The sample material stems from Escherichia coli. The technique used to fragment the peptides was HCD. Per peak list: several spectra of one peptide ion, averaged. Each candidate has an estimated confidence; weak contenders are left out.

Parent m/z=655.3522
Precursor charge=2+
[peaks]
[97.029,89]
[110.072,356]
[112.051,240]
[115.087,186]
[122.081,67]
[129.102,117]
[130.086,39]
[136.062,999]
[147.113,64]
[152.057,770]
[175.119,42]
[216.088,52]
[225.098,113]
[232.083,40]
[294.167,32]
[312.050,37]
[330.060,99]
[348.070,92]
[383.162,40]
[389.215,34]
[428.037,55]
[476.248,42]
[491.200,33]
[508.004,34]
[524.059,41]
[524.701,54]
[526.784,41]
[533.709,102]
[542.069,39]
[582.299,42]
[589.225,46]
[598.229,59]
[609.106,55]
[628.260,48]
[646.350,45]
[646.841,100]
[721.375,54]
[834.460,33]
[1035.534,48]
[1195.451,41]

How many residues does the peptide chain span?
It has 12 residues.

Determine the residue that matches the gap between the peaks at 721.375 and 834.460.
Observed difference: 113.085. Matching residue: leucine or isoleucine (L/I). Residue mass: 113.084.

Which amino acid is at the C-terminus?
K, lysine.

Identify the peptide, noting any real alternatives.
HRQIGELSGGQK (prob. 0.99)

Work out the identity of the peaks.
110.07: imm(H); 129.10: y1-H2O+; 130.09: y1-NH3+; 147.11: y1+; 294.17: b2+; 389.22: y4+; 476.25: y5+; 582.30: b11++; 646.35: parent-H2O++; 646.84: parent-NH3++; 721.38: b6+; 834.46: b7+; 1035.53: b10+

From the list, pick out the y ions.
y1, y4 and y5.